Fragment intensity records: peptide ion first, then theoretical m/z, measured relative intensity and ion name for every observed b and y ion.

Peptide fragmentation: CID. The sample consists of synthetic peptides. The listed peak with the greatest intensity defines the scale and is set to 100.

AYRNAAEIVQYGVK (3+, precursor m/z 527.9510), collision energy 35
196.11 1 b3^2+
235.11 1 b2
246.18 5 y2
288.65 3 b5^2+
297.67 2 y5^2+
303.20 9 y3
324.17 20 b6^2+
347.20 22 y6^2+
388.69 40 b7^2+
391.21 2 b3
403.74 39 y7^2+
445.23 100 b8^2+
466.27 24 y4
468.26 14 y8^2+
494.76 64 b9^2+
503.78 2 y9^2+
505.25 3 b4
539.30 1 y10^2+
558.79 20 b10^2+
576.29 7 b5
594.32 67 y5
596.32 4 y11^2+
640.33 16 b11^2+
647.33 18 b6
668.84 25 b12^2+
674.37 3 y12^2+
693.39 95 y6
718.37 43 b13^2+
755.90 1 y13^2+
776.37 49 b7
806.48 27 y7
889.45 21 b8
935.52 15 y8
988.52 2 b9
1077.59 1 y10
1116.58 1 b10

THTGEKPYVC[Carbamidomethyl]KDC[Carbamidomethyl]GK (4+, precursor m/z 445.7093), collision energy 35
147.11 1 y1
199.10 1 b4^2+
203.10 1 y5^3+
204.13 2 y2
239.11 23 b2
240.10 7 y4^2+
251.13 3 b7^3+
256.44 1 y6^3+
263.62 1 b5^2+
289.47 1 y7^3+
304.15 2 y5^2+
305.48 1 b8^3+
327.66 2 b6^2+
338.51 2 b9^3+
340.16 4 b3
364.16 15 y3
376.19 73 b7^2+
384.16 5 y6^2+
391.85 2 b10^3+
397.18 3 b4
418.87 10 y10^3+
433.70 9 y7^2+
434.55 14 b11^3+
461.88 1 y11^3+
472.89 4 b12^3+
479.19 9 y4
507.26 6 b9^2+
514.57 100 y13^3+
515.23 48 y8^2+
526.23 12 b5
526.23 12 b13^3+
545.24 9 b14^3+
563.75 81 y9^2+
587.27 3 b10^2+
607.29 3 y5
627.80 3 y10^2+
651.32 3 b11^2+
654.32 4 b6
692.32 2 y11^2+
720.83 2 y12^2+
751.37 1 b7
767.32 4 y6
771.36 1 y13^2+
866.39 2 y7
1013.51 1 b9
1029.45 1 y8
1126.50 1 y9
1173.54 1 b10

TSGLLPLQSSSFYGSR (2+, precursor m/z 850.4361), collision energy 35
246.11 1 b3
262.15 1 y2
319.17 2 y3
359.19 4 b4
472.28 14 b5
482.24 3 y4
509.73 1 y9^2+
566.28 1 y10^2+
569.33 1 b6
614.80 12 y11^2+
629.30 2 y5
671.34 12 y12^2+
682.41 2 b7
716.34 3 y6
727.89 1 y13^2+
756.40 3 y14^2+
799.91 1 y15^2+
803.37 5 y7
810.47 4 b8
890.40 13 y8
897.50 1 b9
984.54 1 b10
1018.46 7 y9
1071.57 1 b11
1131.54 2 y10
1218.64 1 b12
1228.60 100 y11
1341.68 8 y12
1381.70 2 b13
1438.72 1 b14
1454.76 1 y13
1511.79 1 y14
1525.75 1 b15

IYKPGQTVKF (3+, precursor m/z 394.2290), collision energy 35
166.09 2 y1
197.13 1 y3^2+
247.65 2 y4^2+
277.15 5 b2
280.17 1 b5^2+
294.18 1 y2
311.68 1 y5^2+
340.19 1 y6^2+
344.19 1 b6^2+
388.72 1 y7^2+
394.72 1 b7^2+
405.25 1 b3
444.25 6 b8^2+
452.77 53 y8^2+
494.30 3 y4
502.30 1 b4
508.30 3 b9^2+
534.30 100 y9^2+
559.32 1 b5
622.36 1 y5
679.38 1 y6
687.38 1 b6
776.43 10 y7
788.43 1 b7
887.50 1 b8
904.53 1 y8

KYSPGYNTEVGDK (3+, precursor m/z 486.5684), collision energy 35
147.11 5 y1
160.08 1 y3^2+
190.10 1 b3^2+
209.62 4 y4^2+
238.63 3 b4^2+
262.14 6 y2
267.14 3 b5^2+
274.14 2 y5^2+
292.17 12 b2
319.16 39 y3
324.66 16 y6^2+
348.67 24 b6^2+
379.20 35 b3
381.69 31 y7^2+
405.69 29 b7^2+
418.23 59 y4
456.22 64 b8^2+
463.22 12 y8^2+
476.25 8 b4
520.74 39 b9^2+
533.27 100 b5
540.25 24 y10^2+
547.27 51 y5
570.27 18 b10^2+
583.77 6 y11^2+
598.78 9 b11^2+
648.32 49 y6
656.30 63 b12^2+
665.30 4 y12^2+
696.34 69 b6
762.36 22 y7
810.38 25 b7
911.43 1 b8
925.43 1 y8
982.45 1 y9
1040.47 1 b9
1079.50 1 y10

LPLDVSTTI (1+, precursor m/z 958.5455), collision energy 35
324.23 4 b3
334.20 1 y3
421.23 5 y4
439.26 35 b4
520.30 8 y5
538.32 78 b5
625.36 47 b6
635.32 5 y6
726.40 27 b7
748.41 4 y7
827.45 100 b8
845.46 25 y8

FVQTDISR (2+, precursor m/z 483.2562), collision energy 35
175.12 1 y1
245.63 1 y4^2+
247.14 32 b2
262.15 10 y2
296.16 1 y5^2+
360.19 29 y6^2+
375.20 26 b3
375.24 26 y3
409.72 4 y7^2+
476.25 3 b4
490.26 9 y4
591.28 51 b5
591.31 51 y5
704.36 2 b6
719.37 100 y6
791.39 1 b7
818.44 2 y7

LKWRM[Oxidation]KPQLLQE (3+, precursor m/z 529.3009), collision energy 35
148.06 1 y1
242.19 4 b2
276.12 3 y2
292.69 1 b4^2+
366.20 1 b5^2+
389.20 1 y3
428.25 14 y7^2+
428.27 14 b3
430.25 3 b6^2+
478.78 1 b7^2+
502.29 8 y4
579.82 1 y9^2+
584.37 1 b4
599.35 13 b9^2+
630.35 1 y5
655.89 58 b10^2+
672.86 10 y10^2+
719.92 100 b11^2+
727.40 1 y6
731.40 1 b5
736.91 1 y11^2+
855.49 1 y7
859.50 1 b6
956.55 1 b7
1002.53 1 y8
1084.61 1 b8
1197.69 1 b9
1310.78 1 b10

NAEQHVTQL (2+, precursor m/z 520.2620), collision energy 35
186.09 9 b2
260.16 15 y2
290.63 1 b5^2+
299.17 1 y5^2+
315.13 7 b3
340.16 1 b6^2+
361.21 12 y3
363.20 1 y6^2+
390.69 5 b7^2+
427.72 4 y7^2+
443.19 3 b4
454.71 100 b8^2+
460.28 4 y4
463.24 5 y8^2+
580.25 6 b5
597.34 5 y5
679.32 22 b6
725.39 10 y6
780.36 41 b7
854.44 24 y7
908.42 12 b8
925.47 1 y8

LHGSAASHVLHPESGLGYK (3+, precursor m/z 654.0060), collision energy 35
198.11 1 b4^2+
251.15 11 b2
269.14 1 b6^2+
269.16 1 y5^2+
308.17 2 b3
310.18 1 y2
367.20 2 y3
377.19 1 y7^2+
381.19 2 b8^2+
395.20 1 b4
425.72 2 y8^2+
430.72 3 b9^2+
466.24 2 b5
480.28 1 y4
487.26 3 b10^2+
494.25 4 y9^2+
537.28 3 b6
537.30 3 y5
550.79 1 y10^2+
555.79 11 b11^2+
600.32 3 y11^2+
604.32 2 b12^2+
624.31 3 b7
624.34 3 y6
668.84 2 b13^2+
668.85 2 y12^2+
712.36 3 b14^2+
712.37 3 y13^2+
740.87 1 b15^2+
747.89 5 y14^2+
753.38 1 y7
761.37 1 b8
783.41 4 y15^2+
797.41 1 b16^2+
825.92 2 b17^2+
826.92 5 y16^2+
850.43 15 y8
855.43 100 y17^2+
860.44 4 b9
907.45 2 b18^2+
923.96 1 y18^2+
973.52 3 b10
987.49 5 y9
1100.57 3 y10
1110.58 1 b11
1199.64 1 y11
1207.63 1 b12
1336.68 1 b13
1336.70 1 y12

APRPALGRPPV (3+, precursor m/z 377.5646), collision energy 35
118.09 1 y1
163.10 1 b3^2+
169.10 2 b2
211.63 2 b4^2+
215.14 1 y2
234.65 1 y4^2+
247.15 10 b5^2+
263.16 9 y5^2+
303.69 35 b6^2+
312.19 10 y3
319.70 25 y6^2+
325.20 2 b3
332.20 6 b7^2+
355.22 1 y7^2+
403.75 2 y8^2+
410.25 27 b8^2+
422.25 1 b4
458.78 11 b9^2+
468.29 4 y4
481.80 20 y9^2+
493.29 60 b5
507.30 2 b10^2+
525.31 100 y5
530.32 44 y10^2+
606.37 8 b6
638.40 7 y6
663.39 1 b7
709.44 1 y7
806.49 1 y8

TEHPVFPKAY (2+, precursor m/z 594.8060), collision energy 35
182.08 6 y1
231.10 2 b2
253.12 11 y2
313.17 1 y5^2+
356.18 1 b6^2+
368.16 57 b3
381.21 3 y3
404.70 2 b7^2+
411.23 10 y7^2+
465.21 2 b4
468.75 8 b8^2+
478.27 36 y4
479.76 100 y8^2+
504.27 58 b9^2+
544.28 2 y9^2+
564.28 16 b5
625.33 15 y5
711.35 42 b6
724.40 5 y6
808.40 4 b7
821.46 98 y7
936.49 17 b8
958.51 5 y8
1007.53 2 b9

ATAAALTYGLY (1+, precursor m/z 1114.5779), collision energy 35
315.17 1 b4
352.19 1 y3
386.20 2 b5
499.29 7 b6
515.25 2 y4
600.34 11 b7
616.30 9 y5
729.38 8 y6
763.40 24 b8
800.42 5 y7
820.42 33 b9
871.46 11 y8
933.50 100 b10
942.49 3 y9
1043.54 1 y10

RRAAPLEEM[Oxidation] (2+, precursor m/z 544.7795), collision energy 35
166.05 8 y1
228.15 1 b4^2+
295.10 3 y2
313.21 6 b2
333.21 7 b6^2+
384.25 11 b3
397.74 100 b7^2+
424.14 2 y3
455.28 15 b4
462.26 95 b8^2+
466.73 1 y8^2+
552.34 1 b5
634.28 19 y5
665.42 2 b6
705.31 6 y6
776.35 3 y7
794.46 4 b7
923.51 7 b8
932.45 2 y8